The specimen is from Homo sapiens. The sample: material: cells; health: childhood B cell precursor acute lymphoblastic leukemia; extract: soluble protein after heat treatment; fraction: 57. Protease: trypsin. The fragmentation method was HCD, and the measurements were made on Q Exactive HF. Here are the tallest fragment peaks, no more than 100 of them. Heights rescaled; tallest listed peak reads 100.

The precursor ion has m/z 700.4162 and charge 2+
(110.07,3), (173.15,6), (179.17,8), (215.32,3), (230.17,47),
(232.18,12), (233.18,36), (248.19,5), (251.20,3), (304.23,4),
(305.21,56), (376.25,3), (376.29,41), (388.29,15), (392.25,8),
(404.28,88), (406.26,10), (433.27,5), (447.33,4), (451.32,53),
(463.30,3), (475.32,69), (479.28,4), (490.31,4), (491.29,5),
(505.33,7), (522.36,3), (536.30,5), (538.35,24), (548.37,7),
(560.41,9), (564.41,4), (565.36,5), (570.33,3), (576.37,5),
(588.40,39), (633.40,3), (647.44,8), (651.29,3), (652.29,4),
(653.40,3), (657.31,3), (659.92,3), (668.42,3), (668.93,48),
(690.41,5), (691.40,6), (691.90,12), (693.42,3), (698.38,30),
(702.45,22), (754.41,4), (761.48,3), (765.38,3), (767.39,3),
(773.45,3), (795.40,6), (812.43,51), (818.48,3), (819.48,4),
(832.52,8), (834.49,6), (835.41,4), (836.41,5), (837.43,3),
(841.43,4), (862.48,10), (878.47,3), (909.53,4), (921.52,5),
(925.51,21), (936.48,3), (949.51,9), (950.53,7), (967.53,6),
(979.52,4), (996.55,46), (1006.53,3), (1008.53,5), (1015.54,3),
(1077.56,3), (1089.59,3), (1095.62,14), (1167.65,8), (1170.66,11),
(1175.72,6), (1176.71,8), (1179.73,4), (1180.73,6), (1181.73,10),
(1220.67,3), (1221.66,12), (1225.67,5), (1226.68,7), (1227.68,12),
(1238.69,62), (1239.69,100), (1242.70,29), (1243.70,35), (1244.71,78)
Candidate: [TMTpro]-VAINC[Carbamidomethyl]SK[TMTpro] (0.99)
Formula: C48[13C]14H108N12[15N]4O17S | Calculated monoisotopic mass: 1398.8150 Da | Intensity explained: 43% | Bonds covered: 6 of 6 | Observed mass: 1398.818 Da | Order taken from the database: none
Peak annotations: {"whole tag": 305.21, "a1+": 376.29, "b1+": 404.28, "a2+": 447.33, "y1+": 451.32, "b2+": 475.32, "y2+": 538.35, "a3+": 560.41, "b3+": 588.40, "precursor-H2O++": 691.40, "precursor-NH3++": 691.90, "y3+": 698.38, "b4+": 702.45, "y4-NH3+": 795.40, "y4+": 812.43, "a5+": 834.49, "b5+": 862.48, "a6+": 921.52, "y5+": 925.51, "b6+": 949.51, "y6-NH3+": 979.52, "y6+": 996.55}